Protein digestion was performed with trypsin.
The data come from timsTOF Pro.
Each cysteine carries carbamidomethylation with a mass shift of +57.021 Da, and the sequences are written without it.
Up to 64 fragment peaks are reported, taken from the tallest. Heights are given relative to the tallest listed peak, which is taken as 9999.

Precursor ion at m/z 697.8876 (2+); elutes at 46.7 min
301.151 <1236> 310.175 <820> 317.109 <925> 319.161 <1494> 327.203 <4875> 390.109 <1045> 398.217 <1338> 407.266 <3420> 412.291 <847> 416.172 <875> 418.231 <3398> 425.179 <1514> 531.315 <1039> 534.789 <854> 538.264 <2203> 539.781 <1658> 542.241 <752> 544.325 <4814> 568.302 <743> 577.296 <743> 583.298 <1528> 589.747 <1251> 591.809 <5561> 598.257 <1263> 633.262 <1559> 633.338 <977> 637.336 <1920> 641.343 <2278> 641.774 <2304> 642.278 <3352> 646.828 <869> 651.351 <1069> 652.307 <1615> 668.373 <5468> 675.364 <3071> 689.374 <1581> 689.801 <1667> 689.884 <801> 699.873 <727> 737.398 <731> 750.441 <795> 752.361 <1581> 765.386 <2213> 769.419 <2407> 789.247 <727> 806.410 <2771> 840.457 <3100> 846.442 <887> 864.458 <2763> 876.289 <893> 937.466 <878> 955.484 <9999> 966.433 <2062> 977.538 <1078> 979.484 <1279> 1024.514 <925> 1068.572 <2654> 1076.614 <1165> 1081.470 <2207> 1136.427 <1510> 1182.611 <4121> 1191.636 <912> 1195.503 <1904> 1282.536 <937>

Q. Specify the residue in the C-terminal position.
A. That is lysine (K).

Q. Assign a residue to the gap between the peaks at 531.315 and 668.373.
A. Gap: 137.058 | Match: histidine (H) | Residue mass: 137.059

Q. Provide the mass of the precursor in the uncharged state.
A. M = (m/z − 1.00728) × 2 = 1393.761 Da.

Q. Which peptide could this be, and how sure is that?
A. LVNIDATHIVDGK
Estimated confidence: 99%

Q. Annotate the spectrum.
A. y3-H2O (301.151) | b3-NH3 (310.175) | y3 (319.161) | b3 (327.203) | y4 (418.231) | int(DATH) (425.179) | y5 (531.315) | y10^2 (534.789) | y11-NH3^2 (583.298) | y11^2 (591.809) | y12^2 (641.343) | y6-NH3 (651.351) | y6 (668.373) | prec-NH3^2 (689.374) | y7 (769.419) | y8 (840.457) | b8-H2O (846.442) | b8 (864.458) | y9-H2O (937.466) | y9 (955.484) | b9 (977.538) | y10 (1068.572) | b10 (1076.614) | y11 (1182.611) | b11 (1191.636)
Further peaks fit a co-eluting peptide: LSNDCMMHFLK/2 at m/z 698.32, with y3 (407.266) | y4 (544.325) | y5 (675.364) | y6 (806.410) | y7 (966.433) | y8 (1081.470) | b9 (1136.427) | y9 (1195.503) | y10 (1282.536)